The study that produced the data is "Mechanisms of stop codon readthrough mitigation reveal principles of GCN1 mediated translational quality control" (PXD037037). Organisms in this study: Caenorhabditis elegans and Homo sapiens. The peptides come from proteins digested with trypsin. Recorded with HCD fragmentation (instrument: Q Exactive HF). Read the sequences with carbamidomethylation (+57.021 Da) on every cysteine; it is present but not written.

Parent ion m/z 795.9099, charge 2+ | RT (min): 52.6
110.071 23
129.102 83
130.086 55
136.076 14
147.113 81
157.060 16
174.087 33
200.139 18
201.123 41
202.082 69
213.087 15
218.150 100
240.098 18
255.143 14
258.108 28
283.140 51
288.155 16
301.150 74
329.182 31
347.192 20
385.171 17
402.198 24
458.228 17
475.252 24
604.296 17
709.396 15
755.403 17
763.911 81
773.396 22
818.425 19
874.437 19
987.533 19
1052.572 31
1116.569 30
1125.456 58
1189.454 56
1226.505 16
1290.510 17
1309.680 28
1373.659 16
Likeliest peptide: ERNM(+15.99)LLTLEQEAK
Estimated probability: 0.99
Modifications: oxidation on M4
Molecular formula: C66H115N19O24S
Calculated mass: 1589.8083 Da
Precursor mass error: -1.9 ppm
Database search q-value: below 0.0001
From protein: Large ribosomal subunit protein uL29m (MRPL47, Q9HD33)
Protein positions: 108-120
Protein's organism: Homo sapiens
Measured neutral mass: 1589.805 Da
Order not fixed by the main ion series: E1-L6
Peak assignments:
110.071 23 ?
129.102 83 y1-H2O
130.086 55 y1-NH3
136.076 14 ?
147.113 81 y1
157.060 16 ?
174.087 33 ?
200.139 18 y2-H2O
201.123 41 y2-NH3
202.082 69 ?
213.087 15 ?
218.150 100 y2
240.098 18 ?
255.143 14 ?
258.108 28 ?
283.140 51 ?
288.155 16 ?
301.150 74 ?
329.182 31 y3-H2O
347.192 20 y3
385.171 17 ?
402.198 24 ?
458.228 17 y4-NH3
475.252 24 y4
604.296 17 y5
709.396 15 b6-CH4SO
755.403 17 ?
763.911 81 parent-CH4SO++
773.396 22 b6
818.425 19 y7
874.437 19 b7
987.533 19 b8
1052.572 31 b9-CH4SO
1116.569 30 b9
1125.456 58 ?
1189.454 56 ?
1226.505 16 ?
1290.510 17 ?
1309.680 28 b11-CH4SO
1373.659 16 b11
Probable co-eluting peptide: NSVTPDMM(+15.99)EEMYK (2+), giving 202.08 b2, 301.15 b3, 402.20 b4, 1189.45 y9, 1290.51 y10